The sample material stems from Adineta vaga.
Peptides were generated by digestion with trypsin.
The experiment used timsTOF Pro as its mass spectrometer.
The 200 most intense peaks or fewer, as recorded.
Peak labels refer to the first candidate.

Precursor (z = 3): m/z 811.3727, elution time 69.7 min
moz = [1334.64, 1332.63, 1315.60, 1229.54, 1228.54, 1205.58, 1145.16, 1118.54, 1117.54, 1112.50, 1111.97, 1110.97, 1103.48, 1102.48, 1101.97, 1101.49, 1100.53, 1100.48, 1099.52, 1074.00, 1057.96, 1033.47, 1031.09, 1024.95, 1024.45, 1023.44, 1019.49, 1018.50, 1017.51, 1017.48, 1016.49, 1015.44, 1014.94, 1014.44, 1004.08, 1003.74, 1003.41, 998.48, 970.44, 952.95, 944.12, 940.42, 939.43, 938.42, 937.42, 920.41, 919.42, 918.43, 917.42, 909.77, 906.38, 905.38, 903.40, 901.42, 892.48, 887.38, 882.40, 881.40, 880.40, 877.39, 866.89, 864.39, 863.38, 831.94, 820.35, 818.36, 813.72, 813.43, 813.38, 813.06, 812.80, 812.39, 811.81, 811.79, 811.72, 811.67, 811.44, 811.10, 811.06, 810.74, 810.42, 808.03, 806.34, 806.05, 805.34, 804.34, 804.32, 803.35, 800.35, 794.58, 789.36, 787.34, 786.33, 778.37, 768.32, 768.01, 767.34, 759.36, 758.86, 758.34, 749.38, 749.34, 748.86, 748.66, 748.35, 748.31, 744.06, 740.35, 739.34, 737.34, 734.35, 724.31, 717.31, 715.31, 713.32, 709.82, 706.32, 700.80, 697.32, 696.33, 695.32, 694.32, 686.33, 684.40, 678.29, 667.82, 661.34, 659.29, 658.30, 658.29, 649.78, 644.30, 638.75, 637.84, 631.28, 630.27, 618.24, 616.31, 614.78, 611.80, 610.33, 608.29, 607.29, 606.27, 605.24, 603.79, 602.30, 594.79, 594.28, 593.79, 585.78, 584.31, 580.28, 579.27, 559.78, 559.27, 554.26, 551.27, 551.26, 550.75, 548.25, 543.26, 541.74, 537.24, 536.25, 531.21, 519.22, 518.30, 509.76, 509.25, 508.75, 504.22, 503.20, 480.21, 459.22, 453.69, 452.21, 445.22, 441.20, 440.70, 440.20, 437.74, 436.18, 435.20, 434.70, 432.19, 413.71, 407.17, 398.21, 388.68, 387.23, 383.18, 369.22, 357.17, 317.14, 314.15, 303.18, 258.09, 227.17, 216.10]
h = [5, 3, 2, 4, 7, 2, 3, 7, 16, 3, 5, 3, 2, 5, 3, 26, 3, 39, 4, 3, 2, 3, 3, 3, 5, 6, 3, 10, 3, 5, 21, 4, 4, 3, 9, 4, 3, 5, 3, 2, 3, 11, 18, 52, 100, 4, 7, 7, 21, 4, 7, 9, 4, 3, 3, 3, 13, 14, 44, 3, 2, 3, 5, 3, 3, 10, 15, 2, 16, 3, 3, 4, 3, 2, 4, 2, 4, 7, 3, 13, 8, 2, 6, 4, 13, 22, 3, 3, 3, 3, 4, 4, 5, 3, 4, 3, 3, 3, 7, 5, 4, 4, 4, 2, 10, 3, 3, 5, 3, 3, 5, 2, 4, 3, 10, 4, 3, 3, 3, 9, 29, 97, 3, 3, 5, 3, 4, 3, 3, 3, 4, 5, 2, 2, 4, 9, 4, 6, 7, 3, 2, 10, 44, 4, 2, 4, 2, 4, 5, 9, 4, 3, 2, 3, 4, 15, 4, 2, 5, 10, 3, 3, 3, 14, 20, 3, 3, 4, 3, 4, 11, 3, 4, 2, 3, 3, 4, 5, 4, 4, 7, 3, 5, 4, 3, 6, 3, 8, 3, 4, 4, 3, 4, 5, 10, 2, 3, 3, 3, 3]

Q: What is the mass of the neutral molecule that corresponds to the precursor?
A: Subtract 1.00728 from the m/z and multiply the result by 3: 2431.096 Da.

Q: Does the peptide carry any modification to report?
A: Yes. Present: carbamidomethylation on C6 and carbamidomethylation on C7.

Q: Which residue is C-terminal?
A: Arginine [R].

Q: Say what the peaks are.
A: {"937.42": "y8+", "694.32": "y6+", "938.42": "y8+ iso1", "607.29": "y5+", "880.40": "y7+", "1100.48": "y9+", "695.32": "y6+ iso1", "1101.49": "y9+ iso1", "804.34": "b7+", "917.42": "b8+", "1016.49": "b9+", "536.25": "y4+", "939.43": "y8+ iso2", "1117.54": "b10+", "881.40": "y7+ iso1", "805.34": "b7+ iso1", "940.42": "y8+ iso3", "550.75": "y9++", "317.14": "TSQ internal", "608.29": "y5+ iso1", "630.27": "PC(+57.02)C(+57.02)IV internal", "696.33": "y6+ iso2", "407.17": "YGW internal", "918.43": "b8+ iso1", "1118.54": "b10+ iso1", "1228.54": "y10+", "1023.44": "y17++", "432.19": "y7-NH3++", "616.31": "a6+", "758.34": "y13++", "863.38": "y7-NH3+", "1017.48": "b9+ iso1", "644.30": "b6+", "1102.48": "y9+ iso2", "436.18": "SQYG internal", "998.48": "b9-H2O+", "786.33": "b7-H2O+", "369.22": "b4-H2O+", "387.23": "b4+", "1015.44": "y17-H2O++ iso2", "1014.94": "y17-H2O++ iso1", "1229.54": "y10+ iso1", "435.20": "y3+", "649.78": "y11-NH3++", "749.34": "y13-H2O++", "1099.52": "b10-H2O+", "440.70": "y7++", "441.20": "y7++ iso1", "216.10": "SQ internal", "1014.44": "y17-H2O++", "1332.63": "b12+", "658.29": "y11++", "541.74": "y9-H2O++", "258.09": "PC(+57.02) internal", "531.21": "PC(+57.02)C(+57.02)I internal", "519.22": "y4-NH3+", "1100.53": "b10-H2O+ iso1", "1101.97": "y19-NH3++", "480.21": "TSQY internal", "1057.96": "y18-H2O++", "1103.48": "y9+ iso3"}

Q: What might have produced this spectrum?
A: LVSSPC(+57.02)C(+57.02)IVTSQYGWSATMER (high, 99%)